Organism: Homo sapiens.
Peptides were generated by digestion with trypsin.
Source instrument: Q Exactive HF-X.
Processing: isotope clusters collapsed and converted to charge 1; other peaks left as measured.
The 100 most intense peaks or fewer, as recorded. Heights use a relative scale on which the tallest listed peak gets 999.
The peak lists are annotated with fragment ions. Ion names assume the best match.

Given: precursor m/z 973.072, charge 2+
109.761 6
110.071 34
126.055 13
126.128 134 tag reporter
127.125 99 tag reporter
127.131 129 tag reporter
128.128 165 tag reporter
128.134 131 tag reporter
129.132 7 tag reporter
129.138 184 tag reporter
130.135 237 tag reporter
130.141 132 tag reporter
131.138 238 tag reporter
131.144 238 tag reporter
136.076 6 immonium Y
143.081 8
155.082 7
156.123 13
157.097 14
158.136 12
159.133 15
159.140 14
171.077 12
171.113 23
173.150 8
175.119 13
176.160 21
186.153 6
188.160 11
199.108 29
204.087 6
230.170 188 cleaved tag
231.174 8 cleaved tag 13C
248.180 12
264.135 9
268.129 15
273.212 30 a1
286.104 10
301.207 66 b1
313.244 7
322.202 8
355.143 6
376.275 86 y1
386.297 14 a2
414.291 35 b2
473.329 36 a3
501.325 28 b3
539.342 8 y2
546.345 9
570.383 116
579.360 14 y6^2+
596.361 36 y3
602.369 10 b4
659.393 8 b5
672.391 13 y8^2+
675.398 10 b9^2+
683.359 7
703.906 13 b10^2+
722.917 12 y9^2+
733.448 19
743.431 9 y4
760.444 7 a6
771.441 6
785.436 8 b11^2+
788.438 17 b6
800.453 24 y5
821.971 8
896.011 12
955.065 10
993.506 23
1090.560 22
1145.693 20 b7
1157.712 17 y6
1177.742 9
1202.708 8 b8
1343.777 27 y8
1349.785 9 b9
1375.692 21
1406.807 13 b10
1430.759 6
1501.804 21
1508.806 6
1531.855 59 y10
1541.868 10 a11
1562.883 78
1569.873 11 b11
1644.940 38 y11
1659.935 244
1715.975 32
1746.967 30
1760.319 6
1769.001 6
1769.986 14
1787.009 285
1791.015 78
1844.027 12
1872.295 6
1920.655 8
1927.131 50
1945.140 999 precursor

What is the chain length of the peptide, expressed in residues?
The peptide has 12 residues.

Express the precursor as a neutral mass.
1944.129 Da [(m/z − 1.00728) × 2].

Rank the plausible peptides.
[TMT6plex]-ALSTGEK[TMT6plex]GFGYK[TMT6plex], confident, 99%

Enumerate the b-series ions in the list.
b1, b2, b3, b4, b5, b6, b7, b8, b9, b10 and b11.

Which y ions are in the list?
y1, y2, y3, y4, y5, y6, y8, y9, y10 and y11.

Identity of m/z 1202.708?
You are looking at b8 at m/z 1202.708, which corresponds to the first 8 residues (ALSTGEKG), charge 1+.